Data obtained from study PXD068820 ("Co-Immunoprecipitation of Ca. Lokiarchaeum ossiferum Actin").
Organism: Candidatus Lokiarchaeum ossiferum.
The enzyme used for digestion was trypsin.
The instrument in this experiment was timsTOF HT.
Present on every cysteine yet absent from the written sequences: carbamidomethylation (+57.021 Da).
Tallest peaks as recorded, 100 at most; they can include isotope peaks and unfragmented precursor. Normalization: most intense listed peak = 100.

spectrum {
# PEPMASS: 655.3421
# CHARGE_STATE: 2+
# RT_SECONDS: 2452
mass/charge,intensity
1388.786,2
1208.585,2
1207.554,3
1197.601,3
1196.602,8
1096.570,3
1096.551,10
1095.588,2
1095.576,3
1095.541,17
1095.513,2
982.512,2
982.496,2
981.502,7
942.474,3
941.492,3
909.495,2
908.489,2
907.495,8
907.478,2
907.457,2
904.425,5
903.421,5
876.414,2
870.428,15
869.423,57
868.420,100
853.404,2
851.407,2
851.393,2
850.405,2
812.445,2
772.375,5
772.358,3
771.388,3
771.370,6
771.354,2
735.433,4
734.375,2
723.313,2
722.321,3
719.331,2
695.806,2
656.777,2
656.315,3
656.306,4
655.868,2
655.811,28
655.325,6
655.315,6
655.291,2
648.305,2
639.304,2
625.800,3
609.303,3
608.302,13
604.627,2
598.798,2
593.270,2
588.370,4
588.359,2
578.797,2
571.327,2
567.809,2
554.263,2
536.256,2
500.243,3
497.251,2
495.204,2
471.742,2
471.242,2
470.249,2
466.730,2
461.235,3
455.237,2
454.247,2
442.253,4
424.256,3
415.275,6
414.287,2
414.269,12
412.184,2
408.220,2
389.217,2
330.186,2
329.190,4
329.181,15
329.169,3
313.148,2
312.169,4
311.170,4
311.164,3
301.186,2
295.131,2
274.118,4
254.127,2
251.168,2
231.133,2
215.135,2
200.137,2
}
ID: ITNIPYFQGEK (0.99)
Formula: C61H92N14O18
Calculated mass: 1308.6714 Da
Explained intensity: 55%
Protein match: Ferredoxin--NADP reductase (NEF87_004805, A0ABY6HYA4)
Taxon: Candidatus Lokiarchaeum
Neutral mass: 1308.670 Da
Residues the ladder does not order: Q8-K11
Fragment assignments:
b2: 215.135
a3: 301.186
b3-H2O: 311.170
b3: 329.181
b3 iso1: 330.186
b4-H2O: 424.256
y4: 461.235
int. PYFQG: 593.270
y10^2: 598.798
y5: 608.302
y5 iso1: 609.303
y6: 771.370
y6 iso1: 772.375
y7-H2O: 850.405
y7-NH3: 851.393
y7-H2O iso1: 851.407
y7: 868.420
y7 iso1: 869.423
y7 iso2: 870.428
y8: 981.502
y8 iso1: 982.496
y8 iso1: 982.512
y9: 1095.541
y9 iso1: 1096.551
y10: 1196.602
y10 iso1: 1197.601